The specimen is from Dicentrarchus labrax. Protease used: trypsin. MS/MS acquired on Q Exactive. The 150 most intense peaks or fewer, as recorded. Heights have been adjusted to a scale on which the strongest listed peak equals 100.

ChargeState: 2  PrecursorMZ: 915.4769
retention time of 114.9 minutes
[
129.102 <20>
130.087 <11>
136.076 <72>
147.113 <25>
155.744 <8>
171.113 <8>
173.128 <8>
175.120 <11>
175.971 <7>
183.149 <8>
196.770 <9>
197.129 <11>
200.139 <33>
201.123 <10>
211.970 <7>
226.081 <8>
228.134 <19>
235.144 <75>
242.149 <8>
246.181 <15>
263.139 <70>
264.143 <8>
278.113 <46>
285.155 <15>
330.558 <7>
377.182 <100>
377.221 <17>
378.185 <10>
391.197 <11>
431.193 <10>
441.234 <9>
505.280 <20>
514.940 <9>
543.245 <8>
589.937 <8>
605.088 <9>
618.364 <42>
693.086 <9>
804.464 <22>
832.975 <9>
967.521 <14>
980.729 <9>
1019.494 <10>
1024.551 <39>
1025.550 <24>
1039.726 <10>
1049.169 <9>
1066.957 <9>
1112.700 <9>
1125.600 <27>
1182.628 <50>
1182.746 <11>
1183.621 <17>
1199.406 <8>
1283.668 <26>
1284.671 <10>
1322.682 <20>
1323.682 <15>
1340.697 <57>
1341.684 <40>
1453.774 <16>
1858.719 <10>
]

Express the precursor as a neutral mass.
The calculation (m/z − 1.00728) × 2 returns 1828.939 Da.

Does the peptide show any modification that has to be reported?
Negative.

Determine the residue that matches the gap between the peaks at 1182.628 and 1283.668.
Subtraction gives 101.040, which matches the residue mass of threonine (T) (101.048).

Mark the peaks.
147.113 [y1 +K], 246.181 [y2 +V], 377.221 [y3 +M], 505.280 [y4 +Q], 618.364 [y5 +L], 804.464 [y7 +SV], 967.521 [y8 +Y], 1024.551 [y9 +G], 1125.600 [y10 +T], 1182.628 [y11 +G], 1283.668 [y12 +T], 1340.697 [y13 +G], 1453.774 [y14 +L], 263.139 [b2 +VY], 377.182 [b3 +N], 129.102 [y1-H2O], 130.087 [y1-NH3], 1322.682 [y13-H2O], 235.144 [a2], 171.113 [internal LG], 200.139 [internal NL-CO], 228.134 [internal NL], 242.149 [internal LQ], 278.113 [internal YN], 285.155 [internal NLG], 391.197 [internal YNL], 136.076 [immonium Y], 264.143 [b2 isotope], 378.185 [b3 isotope], 1025.550 [y9 isotope], 1284.671 [y12 isotope], 1323.682 [y13-H2O isotope]

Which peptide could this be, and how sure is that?
VYNLGTGTGYSVLQMVK (very high, 99%)